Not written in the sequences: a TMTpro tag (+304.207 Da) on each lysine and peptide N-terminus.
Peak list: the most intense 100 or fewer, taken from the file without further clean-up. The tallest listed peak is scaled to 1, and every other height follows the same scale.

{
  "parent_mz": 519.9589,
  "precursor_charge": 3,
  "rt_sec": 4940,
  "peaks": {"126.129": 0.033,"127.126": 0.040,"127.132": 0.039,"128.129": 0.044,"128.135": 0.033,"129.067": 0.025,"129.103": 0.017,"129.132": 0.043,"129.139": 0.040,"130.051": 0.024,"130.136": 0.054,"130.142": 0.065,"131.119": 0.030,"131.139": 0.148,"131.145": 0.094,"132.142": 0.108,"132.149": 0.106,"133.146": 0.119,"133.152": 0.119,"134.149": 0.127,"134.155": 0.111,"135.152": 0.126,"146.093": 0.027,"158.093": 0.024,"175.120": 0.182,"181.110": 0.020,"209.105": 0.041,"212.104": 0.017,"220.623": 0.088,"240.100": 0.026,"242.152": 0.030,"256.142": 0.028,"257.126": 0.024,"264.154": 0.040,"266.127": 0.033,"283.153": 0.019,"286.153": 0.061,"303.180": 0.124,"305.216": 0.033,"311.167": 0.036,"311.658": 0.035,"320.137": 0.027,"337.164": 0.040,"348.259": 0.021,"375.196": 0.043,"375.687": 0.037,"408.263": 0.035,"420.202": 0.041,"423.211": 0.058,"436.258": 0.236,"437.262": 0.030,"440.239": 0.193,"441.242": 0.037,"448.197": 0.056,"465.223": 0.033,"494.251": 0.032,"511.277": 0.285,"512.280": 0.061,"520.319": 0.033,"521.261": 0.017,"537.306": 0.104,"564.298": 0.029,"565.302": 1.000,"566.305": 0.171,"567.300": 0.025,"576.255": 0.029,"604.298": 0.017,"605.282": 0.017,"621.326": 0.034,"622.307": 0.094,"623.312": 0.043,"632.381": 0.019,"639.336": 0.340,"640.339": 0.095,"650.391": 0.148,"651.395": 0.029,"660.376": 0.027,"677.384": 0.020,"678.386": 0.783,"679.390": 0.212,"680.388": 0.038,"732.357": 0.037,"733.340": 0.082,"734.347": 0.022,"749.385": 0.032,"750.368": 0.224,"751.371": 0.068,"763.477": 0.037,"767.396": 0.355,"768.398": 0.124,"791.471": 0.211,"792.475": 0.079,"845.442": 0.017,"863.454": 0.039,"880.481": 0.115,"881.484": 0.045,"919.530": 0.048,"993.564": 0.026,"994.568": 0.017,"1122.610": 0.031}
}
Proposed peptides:
#1 MELLQQAHQR (prob. 0.99)
Modified residues: only the fixed ones
Chemical formula: C60[13C]7H113N19[15N]2O19S
Monoisotopic mass: 1556.8418 Da
Mass error: +8.4 ppm
Share of listed intensity explained: 90%
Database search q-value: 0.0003
Protein: Janus kinase and microtubule interacting protein 2 (Jakmip2, D3YXK0)
Residues: 774-783
Measured neutral mass: 1556.855 Da
Residues whose order the peaks leave open: none
Assigned peaks: reporter at 126.129; reporter at 127.126; reporter at 127.132; reporter at 128.129; reporter at 128.135; reporter at 129.132; reporter at 129.139; reporter at 130.136; reporter at 130.142; reporter at 131.139; reporter at 131.145; reporter at 132.142; reporter at 132.149; reporter at 133.146; reporter at 133.152; reporter at 134.149; reporter at 134.155; reporter at 135.152; y1-NH3 at 158.093; y1 at 175.120; int. AH-CO at 181.110; int. AH at 209.105; y3(2+) at 220.623; int. LQ at 242.152; y4(2+) at 256.142; int. QQ at 257.126; int. HQ at 266.127; y2-NH3 at 286.153; y2 at 303.180; whole tag at 305.216; y5-NH3(2+) at 311.658; int. QAH at 337.164; y6-NH3(2+) at 375.687; a1 at 408.263; y3-NH3 at 423.211; b1 at 436.258; b1 iso1 at 437.262; y3 at 440.239; y3 iso1 at 441.242; int. QQAH at 465.223; y4-NH3 at 494.251; y4 at 511.277; y4 iso1 at 512.280; a2 at 537.306; b2 at 565.302; b2 iso1 at 566.305; y5-NH3 at 622.307; y5-NH3 iso1 at 623.312; y5 at 639.336; y5 iso1 at 640.339; a3 at 650.391; a3 iso1 at 651.395; b3-H2O at 660.376; b3 at 678.386; b3 iso1 at 679.390; b3 iso2 at 680.388; y6-NH3 at 750.368; y6-NH3 iso1 at 751.371; a4 at 763.477; y6 at 767.396; y6 iso1 at 768.398; b4 at 791.471; b4 iso1 at 792.475; y7-NH3 at 863.454; y7 at 880.481; y7 iso1 at 881.484; b5 at 919.530; y8 at 993.564; y8 iso1 at 994.568; y9 at 1122.610

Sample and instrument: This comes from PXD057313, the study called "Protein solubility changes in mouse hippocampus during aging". The sample was obtained from Mus musculus. Recorded for this sample: run type: fraction series; material: hippocampus; fraction: 1. The protease here was trypsin. Measured on Orbitrap Exploris 480 (HCD).